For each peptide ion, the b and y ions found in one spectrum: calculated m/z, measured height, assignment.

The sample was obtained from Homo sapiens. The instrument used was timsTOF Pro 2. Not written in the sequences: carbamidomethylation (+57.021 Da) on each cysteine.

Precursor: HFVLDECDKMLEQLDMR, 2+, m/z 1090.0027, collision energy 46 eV
```text
1. 306.16,"999" y2+
2. 384.20,"830" b3+
3. 421.19,"197" y3+
4. 497.29,"394" b4+
5. 612.31,"436" b5+
6. 901.39,"169" b7+
7. 904.46,"141" y7+
8. 1016.41,"324" b8+
9. 1144.51,"169" b9+
10. 1567.69,"760" y12+
11. 1682.72,"310" y13+
```

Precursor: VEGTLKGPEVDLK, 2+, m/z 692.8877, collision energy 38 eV
```text
1. 229.12,"999" b2+
2. 260.20,"398" y2+
3. 286.14,"796" b3+
4. 375.22,"518" y3+
5. 387.19,"712" b4+
6. 474.29,"259" y4+
7. 500.27,"712" b5+
8. 628.37,"204" b6+
9. 685.39,"537" b7+
10. 700.39,"462" y6+
11. 757.41,"712" y7+
12. 885.50,"342" y8+
13. 911.48,"250" b9+
14. 998.59,"250" y9+
15. 1010.55,"407" b10+
16. 1125.58,"194" b11+
17. 1156.66,"472" y11+
18. 1238.66,"287" b12+
```

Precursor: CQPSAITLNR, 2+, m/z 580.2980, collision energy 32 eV
```text
1. 289.10,"183" b2+
2. 503.29,"155" y4+
3. 616.38,"746" y5+
4. 687.41,"324" y6+
5. 774.45,"844" y7+
6. 871.50,"999" y8+
```

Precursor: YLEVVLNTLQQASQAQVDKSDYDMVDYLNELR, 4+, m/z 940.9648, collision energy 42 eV
```text
1. 277.15,"435" b2+
2. 288.20,"821" y2+
3. 322.69,"336" y5++
4. 505.27,"712" b4+
5. 531.29,"682" y4+
6. 644.37,"999" y5+
7. 717.42,"257" b6+
8. 773.35,"326" y12++
9. 807.44,"633" y6+
10. 831.46,"485" b7+
11. 880.91,"267" y14++
12. 922.46,"346" y7+
13. 1021.53,"485" y8+
14. 1045.59,"326" b9+
15. 1087.51,"386" y18++
16. 1152.57,"139" y9+
17. 1166.09,"376" b21++
18. 1173.65,"257" b10+
19. 1267.60,"228" y10+
20. 1305.14,"594" b23++
```

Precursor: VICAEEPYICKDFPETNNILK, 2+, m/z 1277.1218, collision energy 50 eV
```text
1. 373.19,"999" b3+
2. 444.23,"203" b4+
3. 601.37,"81" y5+
4. 1363.64,"81" b11+
5. 1478.67,"325" b12+
6. 1591.81,"162" y13+
```

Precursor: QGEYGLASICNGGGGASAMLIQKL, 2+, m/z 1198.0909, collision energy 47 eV
```text
1. 260.20,"825" y2+
2. 388.26,"239" y3+
3. 478.19,"803" b4+
4. 501.34,"999" y4+
5. 903.53,"261" y8+
6. 919.45,"695" b9+
7. 1421.61,"521" b15+
8. 1579.68,"434" b17+
9. 1676.85,"956" y17+
```

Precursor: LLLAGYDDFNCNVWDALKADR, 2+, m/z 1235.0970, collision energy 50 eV
```text
1. 489.28,"688" y4+
2. 602.36,"143" y5+
3. 631.38,"130" b6+
4. 673.40,"779" y6+
5. 746.41,"999" b7+
6. 788.43,"389" y7+
7. 861.44,"597" b8+
8. 974.51,"195" y8+
9. 1008.50,"130" b9+
10. 1073.57,"545" y9+
11. 1187.62,"506" y10+
12. 1461.69,"285" y12+
```